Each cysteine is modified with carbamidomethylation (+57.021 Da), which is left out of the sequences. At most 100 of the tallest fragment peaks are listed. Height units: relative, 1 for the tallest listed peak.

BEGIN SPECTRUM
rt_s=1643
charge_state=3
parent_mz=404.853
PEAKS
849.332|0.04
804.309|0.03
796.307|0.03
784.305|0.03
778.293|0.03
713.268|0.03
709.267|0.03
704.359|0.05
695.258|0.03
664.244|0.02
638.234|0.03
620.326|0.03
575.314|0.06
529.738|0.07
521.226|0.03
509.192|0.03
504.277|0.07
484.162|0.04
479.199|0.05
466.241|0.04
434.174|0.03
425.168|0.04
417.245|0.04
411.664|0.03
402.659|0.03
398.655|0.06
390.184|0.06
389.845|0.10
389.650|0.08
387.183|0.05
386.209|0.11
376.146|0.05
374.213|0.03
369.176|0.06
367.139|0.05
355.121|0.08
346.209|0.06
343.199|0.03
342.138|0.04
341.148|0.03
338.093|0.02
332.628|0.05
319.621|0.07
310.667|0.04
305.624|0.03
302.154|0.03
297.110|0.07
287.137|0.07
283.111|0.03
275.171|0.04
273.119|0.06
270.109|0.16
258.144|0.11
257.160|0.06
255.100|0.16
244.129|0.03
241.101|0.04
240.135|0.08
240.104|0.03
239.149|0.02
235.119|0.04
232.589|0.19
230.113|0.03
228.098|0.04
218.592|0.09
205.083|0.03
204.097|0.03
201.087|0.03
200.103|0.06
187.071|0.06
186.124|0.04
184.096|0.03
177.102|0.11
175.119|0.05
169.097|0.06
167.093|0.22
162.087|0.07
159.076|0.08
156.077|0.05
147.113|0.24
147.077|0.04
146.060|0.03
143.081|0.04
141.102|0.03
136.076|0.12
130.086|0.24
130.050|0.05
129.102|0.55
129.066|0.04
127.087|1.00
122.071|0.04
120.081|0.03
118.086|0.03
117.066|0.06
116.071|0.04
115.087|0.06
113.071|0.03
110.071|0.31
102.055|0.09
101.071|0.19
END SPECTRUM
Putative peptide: NPCHEASAAQK
Assignment confidence: confident
Next best: none in contention
Elemental formula: C48H77N17O18S
Calculated monoisotopic mass: 1211.5353 Da
Bond coverage: 7 of 10
Protein's organism: Homo sapiens
Cleavage: one end was not made by the enzyme
Residues the ladder does not order: N1-H4
Annotation: Q immonium = 101.071, E immonium = 102.055, H immonium = 110.071, y1-18 = 129.102, y1-17 = 130.086, y1 = 147.113, internal ASA = 230.113, y5-17^2+ = 244.129, b4^2+ = 255.100, y2-18 = 257.160, y2-17 = 258.144, y2 = 275.171, b5^2+ = 319.621, y3 = 346.209, b7-18^2+ = 389.650, b7^2+ = 398.655, y4 = 417.245, b8-18^2+ = 425.168, b8^2+ = 434.174, y5 = 504.277, b4 = 509.192, y6 = 575.314, b5 = 638.234, y7 = 704.359, b6 = 709.267, b7-18 = 778.293, b7 = 796.307, b8-18 = 849.332

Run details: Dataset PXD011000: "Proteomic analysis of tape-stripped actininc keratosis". Sample: Homo sapiens. Recorded for this sample: material: skin stratum corneum (tape strip); clinical group: normal skin. Protease for the digest: trypsin. These are HCD spectra acquired on Q Exactive.